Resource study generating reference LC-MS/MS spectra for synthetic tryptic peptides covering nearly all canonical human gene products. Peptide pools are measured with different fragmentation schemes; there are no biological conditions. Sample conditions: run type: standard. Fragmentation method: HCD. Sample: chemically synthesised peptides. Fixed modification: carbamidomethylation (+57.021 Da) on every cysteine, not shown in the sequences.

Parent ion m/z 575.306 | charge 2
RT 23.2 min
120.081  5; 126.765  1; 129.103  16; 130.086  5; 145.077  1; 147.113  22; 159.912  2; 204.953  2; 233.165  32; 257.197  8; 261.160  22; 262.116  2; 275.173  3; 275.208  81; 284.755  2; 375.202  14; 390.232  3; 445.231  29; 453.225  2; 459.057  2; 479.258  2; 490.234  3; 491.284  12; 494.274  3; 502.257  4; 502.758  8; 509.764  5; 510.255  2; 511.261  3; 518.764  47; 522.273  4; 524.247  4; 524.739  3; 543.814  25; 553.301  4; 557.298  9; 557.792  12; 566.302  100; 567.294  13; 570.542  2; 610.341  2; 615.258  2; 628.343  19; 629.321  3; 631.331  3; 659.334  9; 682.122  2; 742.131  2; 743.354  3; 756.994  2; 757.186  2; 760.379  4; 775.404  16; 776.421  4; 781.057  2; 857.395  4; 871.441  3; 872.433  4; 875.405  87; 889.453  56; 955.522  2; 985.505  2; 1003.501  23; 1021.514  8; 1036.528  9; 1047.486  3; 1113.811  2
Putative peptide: IFNFHTDKK, 99%
Modifications: none
Formula: C54H80N14O14
Theoretical neutral mass: 1148.5978 Da
Bonds covered: 8 of 8
Ions assigned:
120.08	F immonium
129.10	y_1-H2O
130.09	y_1-NH3
147.11	y_1
233.17	a_2
257.20	y_2-H2O
261.16	b_2
262.12	FN internal
275.21	y_2
375.20	b_3
390.23	y_3
445.23	y_7(2+)
491.28	y_4
494.27	a_4
502.26	b_8(2+)
509.76	y_8-H2O(2+)
510.26	y_8-NH3(2+)
518.76	y_8(2+)
522.27	b_4
566.30	p-H2O(2+)
628.34	y_5
631.33	a_5
659.33	b_5
743.35	b_6-NH3
760.38	b_6
775.40	y_6
857.40	b_7-H2O
871.44	y_7-H2O
872.43	y_7-NH3
875.41	b_7
889.45	y_7
1003.50	b_8
1036.53	y_8